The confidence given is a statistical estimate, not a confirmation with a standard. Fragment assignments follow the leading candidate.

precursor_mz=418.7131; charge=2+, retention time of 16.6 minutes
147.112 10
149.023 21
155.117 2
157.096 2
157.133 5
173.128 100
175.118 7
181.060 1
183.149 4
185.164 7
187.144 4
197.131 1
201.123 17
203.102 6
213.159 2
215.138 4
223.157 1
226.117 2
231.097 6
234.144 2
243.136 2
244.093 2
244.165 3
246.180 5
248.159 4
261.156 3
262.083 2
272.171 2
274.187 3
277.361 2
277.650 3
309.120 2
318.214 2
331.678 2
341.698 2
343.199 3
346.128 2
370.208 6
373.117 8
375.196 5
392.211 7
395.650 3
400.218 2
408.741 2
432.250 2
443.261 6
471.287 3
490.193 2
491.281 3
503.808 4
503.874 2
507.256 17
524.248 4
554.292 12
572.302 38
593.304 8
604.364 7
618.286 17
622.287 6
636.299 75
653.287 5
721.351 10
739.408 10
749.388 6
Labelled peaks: y1 +K (147.112); y2 +V (246.180); y4 +NM[Oxidation] (507.256); y5 +E (636.299); y6 +L (749.388); y6²⁺ (375.196); b2 +SL (201.123); y4-CH4SO (443.261); y5-CH4SO (572.302); y5-H2O (618.286); y6-CH4SO²⁺ (343.199); a2 (173.128); internal LE-CO (215.138); internal LE (243.136); internal EN (244.093); internal NM[Oxidation] (262.083); internal ENM[Oxidation]V (490.193)
Top hit: SLENM[Oxidation]VK
Match confidence: confident
Modified residues: oxidation on M5; Formula: C34H61N9O13S; Explained intensity: 60%; Bonds covered: 5 of 6; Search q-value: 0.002; Measured neutral mass: 835.412 Da

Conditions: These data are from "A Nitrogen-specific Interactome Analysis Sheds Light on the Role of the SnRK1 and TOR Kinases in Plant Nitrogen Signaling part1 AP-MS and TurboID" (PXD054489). Sample: Arabidopsis thaliana. AP-MS: IgG magnetic bead purification of GSrhino baits, on-bead Trypsin/Lys-C digest. PL-MS: TurboID biotinylation, streptavidin enrichment under denaturing conditions, on-bead digest plus acid elution. Nano-LC on 50 cm µPAC C18 column, Q Exactive DDA top5, positive mode. Sample conditions: strain: PSB-D cell culture; material: cell suspension culture cells. The proteins underwent trypsin digestion. The mass spectrometer used for acquisition was Q Exactive.